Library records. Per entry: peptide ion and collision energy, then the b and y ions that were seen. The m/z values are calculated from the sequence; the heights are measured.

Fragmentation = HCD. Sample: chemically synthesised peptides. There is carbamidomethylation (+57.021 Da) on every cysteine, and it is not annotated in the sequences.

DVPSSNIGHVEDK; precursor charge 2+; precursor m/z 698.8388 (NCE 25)
-----
{147.113, 2} (y1)
{215.103, 3} (b2)
{262.140, 2} (y2)
{312.155, 1} (b3)
{591.791, 100} (y11^2)
{627.310, 1} (y5)
{641.325, 3} (y12^2)
{684.331, 3} (y6)
{797.415, 1} (y7)
{911.458, 1} (y8)
{998.490, 2} (y9)
{1085.522, 3} (y10)
{1135.538, 1} (b11)
{1182.575, 10} (y11)
-----

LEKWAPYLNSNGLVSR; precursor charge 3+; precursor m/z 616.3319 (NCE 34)
-----
{175.119, 19} (y1)
{243.134, 11} (b2)
{262.151, 22} (y2)
{314.676, 1} (b5^2)
{361.219, 40} (y3)
{363.203, 12} (b6^2)
{371.229, 6} (b3)
{444.734, 4} (b7^2)
{474.303, 14} (y4)
{501.276, 1} (b8^2)
{531.325, 62} (y5)
{557.308, 14} (b4)
{558.298, 5} (b9^2)
{601.814, 6} (b10^2)
{610.325, 16} (y11^2)
{628.345, 47} (b5)
{645.368, 49} (y6)
{725.398, 9} (b6)
{732.400, 72} (y7)
{743.888, 1} (b13^2)
{802.931, 2} (y14^2)
{846.443, 100} (y8)
{888.461, 34} (b7)
{959.527, 26} (y9)
{1001.545, 8} (b8)
{1115.588, 1} (b9)
{1122.590, 9} (y10)
{1202.620, 5} (b10)
{1219.643, 7} (y11)
{1290.680, 3} (y12)
-----

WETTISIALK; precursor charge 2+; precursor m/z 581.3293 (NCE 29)
-----
{147.113, 20} (y1)
{260.197, 11} (y2)
{316.129, 32} (b2)
{331.234, 13} (y3)
{417.177, 4} (b3)
{444.318, 3} (y4)
{531.350, 22} (y5)
{644.434, 20} (y6)
{745.482, 27} (y7)
{846.529, 100} (y8)
{975.572, 43} (y9)
-----